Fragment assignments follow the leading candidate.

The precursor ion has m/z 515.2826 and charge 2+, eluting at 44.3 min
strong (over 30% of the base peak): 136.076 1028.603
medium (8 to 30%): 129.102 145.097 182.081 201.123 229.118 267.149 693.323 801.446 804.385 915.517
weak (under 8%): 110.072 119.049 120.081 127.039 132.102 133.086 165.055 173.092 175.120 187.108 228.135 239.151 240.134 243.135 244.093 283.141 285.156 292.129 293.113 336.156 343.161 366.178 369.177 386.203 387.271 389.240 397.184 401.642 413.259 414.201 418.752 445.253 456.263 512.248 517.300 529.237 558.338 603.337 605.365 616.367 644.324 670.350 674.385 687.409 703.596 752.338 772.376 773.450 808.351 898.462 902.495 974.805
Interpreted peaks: y(1) at 132.102, y(3) at 389.240, y(4) at 517.300, y(5) at 616.367, y(6) at 687.409, y(7) at 801.446, b(2) at 229.118, b(3) at 343.161, b(4) at 414.201, b(8) at 898.462, y(2)-H2O at 243.135, a(2) at 201.123, a(4) at 386.203
Candidates:
* VENAVQKEL (confident, 99%)
Chemical formula: C44H76N12O16
Monoisotopic mass: 1028.5502 Da
Mass error: +0.4 ppm
Matched intensity: 20%
Protein: Importin-5 (IPO5, O00410)
Taxon: Homo sapiens
Order taken from the database: V1-E2, K7-E8
Probably mixed in: KEVATDVRL, 2+, precursor 515.80. Ions: y(3) at 387.271, b(6) at 644.324, y(6) at 674.385, y(7) at 773.450, y(8) at 902.495

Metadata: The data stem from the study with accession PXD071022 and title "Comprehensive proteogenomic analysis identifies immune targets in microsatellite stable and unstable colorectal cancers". Species of origin: Homo sapiens. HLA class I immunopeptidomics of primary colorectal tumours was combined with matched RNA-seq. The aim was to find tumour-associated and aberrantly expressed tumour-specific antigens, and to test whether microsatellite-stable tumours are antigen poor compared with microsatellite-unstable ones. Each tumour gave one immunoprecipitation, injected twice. The sample: material: primary tumor tissue (colon); clinical group: colorectal adenocarcinoma; extract: HLA class I peptides (W6/32 immunoprecipitation). Prep note: protease digestion skipped. Acquisition instrument: Orbitrap Ascend.